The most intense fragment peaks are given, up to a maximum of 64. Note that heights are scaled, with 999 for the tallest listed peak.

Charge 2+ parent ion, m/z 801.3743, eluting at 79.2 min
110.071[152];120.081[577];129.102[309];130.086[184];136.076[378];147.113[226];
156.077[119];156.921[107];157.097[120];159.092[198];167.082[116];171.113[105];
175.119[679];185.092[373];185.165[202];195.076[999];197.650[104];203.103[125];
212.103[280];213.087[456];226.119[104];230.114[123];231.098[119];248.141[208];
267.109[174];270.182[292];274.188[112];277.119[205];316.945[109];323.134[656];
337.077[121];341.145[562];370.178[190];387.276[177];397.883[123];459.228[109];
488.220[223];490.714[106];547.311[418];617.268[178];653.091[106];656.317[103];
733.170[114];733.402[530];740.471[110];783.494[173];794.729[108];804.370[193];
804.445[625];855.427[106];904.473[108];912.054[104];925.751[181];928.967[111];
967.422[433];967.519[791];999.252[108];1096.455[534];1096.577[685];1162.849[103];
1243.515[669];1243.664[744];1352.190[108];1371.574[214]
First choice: (+42.01)-STQFEYAWC(+57.02)LVR
Confidence: 0.90
PTMs: acetylation on the N-terminus and carbamidomethylation on C9; Chemical formula: C73H104N18O21S; Theoretical neutral mass: 1600.7344 Da; Mass error: -0.2 ppm; Share of listed intensity explained: 23%; Protein match: Mitochondrial fission 1 protein (FIS1, Q9Y3D6); Position in protein: 33-44; Species: Homo sapiens; Precursor neutral mass: 1600.734 Da; Order taken from the database: S1-T2, Q3-W8
Peak annotations: 120.081 (immonium F), 136.076 (immonium Y), 159.092 (immonium W), 175.119 (y1), 203.103 (a2), 213.087 (b2-H2O), 231.098 (b2), 274.188 (y2), 341.145 (b3-H2O), 387.276 (y3), 488.220 (b4-H2O), 547.311 (y4)

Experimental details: The origin of the sample is Homo sapiens. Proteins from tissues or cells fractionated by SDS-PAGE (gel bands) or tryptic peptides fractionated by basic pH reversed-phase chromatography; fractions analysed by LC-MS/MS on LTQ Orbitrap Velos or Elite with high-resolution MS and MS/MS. Experimental condition: clinical group: histologically normal; time: adult; material: adrenal gland; extract: SDS-PAGE gel protein fractionation; method: gel fractionation, LTQ Orbitrap Elite; fraction: 21. For digestion, trypsin was used. MS2 fragmentation method: HCD.